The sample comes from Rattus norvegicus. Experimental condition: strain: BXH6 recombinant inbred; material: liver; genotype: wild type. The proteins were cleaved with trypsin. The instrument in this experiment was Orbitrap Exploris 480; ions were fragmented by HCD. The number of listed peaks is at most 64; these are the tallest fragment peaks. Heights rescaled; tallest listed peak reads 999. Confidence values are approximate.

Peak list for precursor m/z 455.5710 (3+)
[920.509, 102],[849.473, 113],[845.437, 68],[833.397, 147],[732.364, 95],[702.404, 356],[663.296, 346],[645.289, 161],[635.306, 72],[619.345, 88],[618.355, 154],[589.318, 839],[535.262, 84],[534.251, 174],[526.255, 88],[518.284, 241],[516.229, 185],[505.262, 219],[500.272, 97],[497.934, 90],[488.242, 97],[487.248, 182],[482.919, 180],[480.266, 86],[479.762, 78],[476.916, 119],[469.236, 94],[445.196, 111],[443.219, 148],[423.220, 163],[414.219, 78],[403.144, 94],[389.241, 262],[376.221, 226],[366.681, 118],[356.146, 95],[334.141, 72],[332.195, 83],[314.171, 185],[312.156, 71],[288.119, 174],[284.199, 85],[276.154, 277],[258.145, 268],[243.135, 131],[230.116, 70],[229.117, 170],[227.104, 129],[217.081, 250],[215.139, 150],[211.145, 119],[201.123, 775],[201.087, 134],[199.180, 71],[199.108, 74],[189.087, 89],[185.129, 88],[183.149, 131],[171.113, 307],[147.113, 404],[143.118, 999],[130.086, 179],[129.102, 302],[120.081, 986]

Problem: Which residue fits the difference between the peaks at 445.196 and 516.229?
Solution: A gap of 71.033 fits alanine (A), residue mass 71.037.

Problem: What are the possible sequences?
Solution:
  DLTDAFLAEIEK 99%

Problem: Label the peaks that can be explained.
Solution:
120.08,immonium F
129.10,y1-H2O
130.09,y1-NH3
147.11,y1
185.13,internal-LA
189.09,internal-TD-CO
201.09,internal-AE
201.12,a2
215.14,internal-LT
217.08,internal-TD
229.12,b2
243.14,internal-EI
258.15,y2-H2O
276.15,y2
288.12,internal-TDA
312.16,b3-H2O
314.17,internal-LAE
332.20,internal-AFL
334.14,internal-DAF
389.24,y3
445.20,b4
500.27,y4-H2O
516.23,b5
518.28,y4
589.32,y5
635.31,a6
645.29,b6-H2O
663.30,b6
702.40,y6
849.47,y7
920.51,y8

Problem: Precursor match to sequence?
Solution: From the calculated m/z, 455.5696, an error of +3.0 ppm follows.

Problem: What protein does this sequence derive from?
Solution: Cytochrome P450 2D3 (Cyp2d3, P12938), residues 273 to 284.